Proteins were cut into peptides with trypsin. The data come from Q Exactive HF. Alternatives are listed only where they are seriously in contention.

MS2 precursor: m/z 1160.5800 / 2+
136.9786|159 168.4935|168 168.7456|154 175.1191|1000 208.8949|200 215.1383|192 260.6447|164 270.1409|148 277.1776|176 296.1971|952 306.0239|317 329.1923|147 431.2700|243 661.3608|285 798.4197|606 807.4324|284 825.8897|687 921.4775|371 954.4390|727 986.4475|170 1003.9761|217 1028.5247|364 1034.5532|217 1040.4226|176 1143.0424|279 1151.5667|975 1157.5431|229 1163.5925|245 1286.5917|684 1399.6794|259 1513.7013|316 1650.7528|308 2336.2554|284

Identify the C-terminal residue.
Arginine [R].

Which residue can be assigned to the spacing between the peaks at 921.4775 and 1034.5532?
A residue mass of 113.0841, that of leucine or isoleucine (L/I), matches the observed gap of 113.0757.

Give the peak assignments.
175.1191 [y1 +R]; 431.2700 [y3 +QK]; 661.3608 [y5 +TE]; 798.4197 [y6 +H]; 1028.5247 [y8 +TE]; 1157.5431 [y9 +E]; 1286.5917 [y10 +E]; 1399.6794 [y11 +I]; 1513.7013 [y12 +N]; 1650.7528 [y13 +H]; 825.8897 [y13++]; 954.4390 [y16++ +AGE]; 1003.9761 [y17++ +V]; 215.1383 [b2 +IT]; 807.4324 [b8]; 921.4775 [b9 +N]; 1034.5532 [b10 +I]; 1163.5925 [b11 +E]; 296.1971 [b3-H2O]; 1151.5667 [parent-H2O++]

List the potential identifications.
ITVVAGEHNIEETEHTEQKR
How sure: confident